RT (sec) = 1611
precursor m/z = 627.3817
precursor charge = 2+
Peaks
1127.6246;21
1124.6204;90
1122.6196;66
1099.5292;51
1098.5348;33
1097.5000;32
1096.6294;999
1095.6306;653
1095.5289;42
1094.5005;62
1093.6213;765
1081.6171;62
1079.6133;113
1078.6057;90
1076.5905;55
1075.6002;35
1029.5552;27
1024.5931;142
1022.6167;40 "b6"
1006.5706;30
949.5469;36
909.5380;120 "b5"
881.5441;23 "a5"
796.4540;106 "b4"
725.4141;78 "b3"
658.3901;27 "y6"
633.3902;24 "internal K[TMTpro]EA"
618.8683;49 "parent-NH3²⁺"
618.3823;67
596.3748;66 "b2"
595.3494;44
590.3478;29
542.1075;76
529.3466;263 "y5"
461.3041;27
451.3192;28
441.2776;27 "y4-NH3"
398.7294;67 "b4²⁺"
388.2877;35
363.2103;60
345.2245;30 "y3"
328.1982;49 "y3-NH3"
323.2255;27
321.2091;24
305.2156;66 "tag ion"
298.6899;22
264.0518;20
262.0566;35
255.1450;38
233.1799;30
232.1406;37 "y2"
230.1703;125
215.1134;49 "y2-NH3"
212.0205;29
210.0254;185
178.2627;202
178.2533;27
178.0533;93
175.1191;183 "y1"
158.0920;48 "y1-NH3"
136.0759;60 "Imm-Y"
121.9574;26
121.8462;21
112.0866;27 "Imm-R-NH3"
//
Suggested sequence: YK[TMTpro]EALLGR
ID confidence: high, 99%
Monoisotopic mass: 1252.7464 Da; Mass error: +1.9 ppm; Backbone bonds with an ion: 6 of 7; Organism: Mus musculus; Residues whose order the peaks leave open: Y1-K2

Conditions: Organism(s): Mus musculus. The sample: material: heart. The digestion used trypsin. Mass spectrometer Orbitrap Fusion Lumos, fragmentation HCD.